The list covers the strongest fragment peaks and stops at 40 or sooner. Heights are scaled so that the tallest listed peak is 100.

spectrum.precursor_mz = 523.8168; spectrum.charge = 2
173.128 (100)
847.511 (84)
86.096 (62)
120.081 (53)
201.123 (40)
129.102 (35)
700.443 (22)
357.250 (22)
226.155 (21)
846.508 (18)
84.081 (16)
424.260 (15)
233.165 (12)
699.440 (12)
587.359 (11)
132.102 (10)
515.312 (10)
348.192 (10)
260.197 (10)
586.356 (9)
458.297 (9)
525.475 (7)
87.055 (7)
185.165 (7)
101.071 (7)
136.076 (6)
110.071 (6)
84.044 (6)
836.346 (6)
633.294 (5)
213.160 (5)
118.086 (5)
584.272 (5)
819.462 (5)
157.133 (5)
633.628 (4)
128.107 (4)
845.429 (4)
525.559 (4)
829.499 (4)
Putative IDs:
  SLFLQTPKI, high
PTMs: none
Intensity explained: 59%
Backbone bonds with an ion: 7 of 8
Source protein: L-lactate dehydrogenase B chain (LDHB, P07195)
Protein's organism: Homo sapiens
Precursor neutral mass: 1045.619 Da
Stretches of unproven order: S1-L2
Peak identities:
- immonium Q-17, 84.044
- immonium K-17, 84.081
- immonium L/I, 86.096
- immonium Q, 101.071
- immonium F, 120.081
- y1, 132.102
- a2, 173.128
- b2, 201.123
- int. PK, 226.155
- y2, 260.197
- b3, 348.192
- y3, 357.250
- y4, 458.297
- y5, 586.356
- y6, 699.440
- y7, 846.508

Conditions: Sample: Homo sapiens. Sample details: run type: fraction series; strain: SK-N-MC expressing HLA-A*02:01; material: cells; health: Ewing sarcoma; treatment: interferon gamma; dose: 100 IU/mL; time: 24 h; extract: HLA class I peptides (bb7.2 immunoprecipitation); fraction: 7. Digestion: none; peptides measured without protease treatment. Acquired on Orbitrap Fusion with HCD.